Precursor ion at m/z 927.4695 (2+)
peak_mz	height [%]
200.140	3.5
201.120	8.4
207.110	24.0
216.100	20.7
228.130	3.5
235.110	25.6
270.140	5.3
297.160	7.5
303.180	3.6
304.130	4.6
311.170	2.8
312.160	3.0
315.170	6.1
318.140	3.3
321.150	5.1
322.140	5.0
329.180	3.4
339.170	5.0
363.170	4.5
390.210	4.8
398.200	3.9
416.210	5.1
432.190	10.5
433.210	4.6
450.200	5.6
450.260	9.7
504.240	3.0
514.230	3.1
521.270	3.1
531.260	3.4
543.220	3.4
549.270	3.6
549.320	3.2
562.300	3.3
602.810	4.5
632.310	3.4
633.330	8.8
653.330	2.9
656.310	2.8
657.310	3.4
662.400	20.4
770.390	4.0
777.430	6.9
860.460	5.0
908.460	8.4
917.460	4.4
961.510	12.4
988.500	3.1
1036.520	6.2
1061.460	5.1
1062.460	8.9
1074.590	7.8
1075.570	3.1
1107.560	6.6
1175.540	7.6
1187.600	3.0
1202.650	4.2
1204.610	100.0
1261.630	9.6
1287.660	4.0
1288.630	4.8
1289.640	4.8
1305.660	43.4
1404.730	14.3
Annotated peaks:
y2 303.180
y4 549.320
y5 662.400
y6 777.430
y7 908.460
y8 1036.520
y9 1107.560
y10 1204.610
y10++ 602.810
y11 1305.660
y11++ 653.330
y12 1404.730
b2 235.110
b3 322.140
b4 450.200
b5 549.270
y10-NH3 1187.600
y11-H2O 1287.660
y11-NH3 1288.630
b3-H2O 304.130
b4-H2O 432.190
b5-H2O 531.260
b6-H2O 632.310
a2 207.110
a5 521.270
int. SQ 216.100
int. QVT-H2O 311.170
int. QVT 329.180
int. PAQMD 543.220
int. PAQMDL 656.310
y11-NH3 isotope 1289.640
Plausible peptides:
1) SFSQVTPAQMDLVFQR, high, 99%
PTMs: none | Calculated mass: 1852.9142 Da | Error: +5.5 ppm | Matched intensity: 67% | Bonds covered: 12 of 15 | Order taken from the database: S1-F2, V13-F14, Q15-R16

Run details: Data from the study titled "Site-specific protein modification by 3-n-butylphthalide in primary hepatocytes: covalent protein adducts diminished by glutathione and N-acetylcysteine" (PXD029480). This one is from Rattus norvegicus. Protease for the digest: trypsin. Note that the instrument was Q Exactive HF-X.